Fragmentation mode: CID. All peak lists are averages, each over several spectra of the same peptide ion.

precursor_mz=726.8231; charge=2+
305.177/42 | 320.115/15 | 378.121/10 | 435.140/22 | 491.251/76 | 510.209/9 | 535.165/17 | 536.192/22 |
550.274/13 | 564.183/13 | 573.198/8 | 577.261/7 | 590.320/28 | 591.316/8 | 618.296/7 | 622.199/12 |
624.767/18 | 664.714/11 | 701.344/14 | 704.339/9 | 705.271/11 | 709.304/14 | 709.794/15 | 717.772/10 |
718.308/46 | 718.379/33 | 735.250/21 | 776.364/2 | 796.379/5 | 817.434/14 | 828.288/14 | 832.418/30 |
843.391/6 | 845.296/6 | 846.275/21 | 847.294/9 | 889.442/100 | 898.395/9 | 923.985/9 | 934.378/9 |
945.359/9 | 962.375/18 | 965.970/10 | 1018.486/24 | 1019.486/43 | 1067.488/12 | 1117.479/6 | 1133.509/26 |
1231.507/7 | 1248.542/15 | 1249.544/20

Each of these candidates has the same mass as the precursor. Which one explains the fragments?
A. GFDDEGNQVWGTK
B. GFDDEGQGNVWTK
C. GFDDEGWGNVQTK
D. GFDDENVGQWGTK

Best fit: A
In terms of matched b and y ions, the counts are 15 for A, 9 for B, 9 for C and 11 for D.

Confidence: confident
Ions assigned:
889.442: y(8)
491.251: y(4)
718.308: parent-NH3++
305.177: y(3)
718.379: y(6)
832.418: y(7)
590.320: y(5)
1133.509: y(10)
1018.486: y(9)
435.140: b(4)
536.192: a(5)
735.250: b(7)
846.275: b(8)-NH3
1249.544: y(11) isotope
962.375: b(9)
624.767: y(11)++
1248.542: y(11)
320.115: b(3)
701.344: y(6)-NH3
564.183: b(5)
378.121: int FDD
945.359: b(9)-NH3
934.378: a(9)
591.316: y(5) isotope
1231.507: y(11)-NH3
845.296: b(8)-H2O